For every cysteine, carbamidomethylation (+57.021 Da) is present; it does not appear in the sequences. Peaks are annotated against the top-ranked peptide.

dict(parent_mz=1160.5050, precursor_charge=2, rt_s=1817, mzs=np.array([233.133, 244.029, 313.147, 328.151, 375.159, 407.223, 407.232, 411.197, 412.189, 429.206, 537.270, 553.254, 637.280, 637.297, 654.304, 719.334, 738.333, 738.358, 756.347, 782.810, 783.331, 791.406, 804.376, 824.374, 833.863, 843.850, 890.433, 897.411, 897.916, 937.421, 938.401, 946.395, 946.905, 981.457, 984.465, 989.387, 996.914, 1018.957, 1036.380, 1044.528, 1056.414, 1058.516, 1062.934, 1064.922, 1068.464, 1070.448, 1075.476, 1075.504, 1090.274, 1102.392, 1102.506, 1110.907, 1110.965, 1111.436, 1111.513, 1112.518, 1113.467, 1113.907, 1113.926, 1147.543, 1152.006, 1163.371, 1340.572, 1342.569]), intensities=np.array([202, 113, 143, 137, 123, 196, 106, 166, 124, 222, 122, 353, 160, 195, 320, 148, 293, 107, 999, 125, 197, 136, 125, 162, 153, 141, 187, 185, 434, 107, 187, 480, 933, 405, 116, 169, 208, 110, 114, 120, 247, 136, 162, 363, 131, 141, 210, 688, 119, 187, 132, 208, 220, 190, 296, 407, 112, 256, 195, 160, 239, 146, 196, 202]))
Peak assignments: 407.232 (y3+) | 824.374 (y8+) | 1075.504 (y11+) | 946.395 (y18++) | 996.914 (y19++) | 429.206 (b5+) | 756.347 (b8+) | 981.457 (b10+) | 1342.569 (b13+) | 897.411 (y18-H3PO4++) | 937.421 (y18-H2O++) | 1018.957 (y21-H3PO4++) | 411.197 (b5-H2O+) | 412.189 (b5-NH3+) | 637.297 (b7-H2O+) | 738.333 (b8-H2O+) | 1147.543 (b12-H3PO4+) | 1111.513 (p-H3PO4++) | 1152.006 (p-NH3++) | 553.254 (int. PETPQ) | 946.905 (y18++ M+1)
Candidates, best first:
1. GQAATPETPQPS(ph)PPGGSGSEPYK (prob. 0.90)
Mods: phosphorylation on S12; Explained intensity: 46%; Bond coverage: 8 of 22; From protein: Hepatocyte nuclear factor 4-alpha (HNF4A, P41235); Species: Homo sapiens; Neutral mass: 2318.995 Da

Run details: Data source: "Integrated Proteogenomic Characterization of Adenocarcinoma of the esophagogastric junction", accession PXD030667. Source species: Homo sapiens. Cleaved with trypsin. The instrument used was autoflex.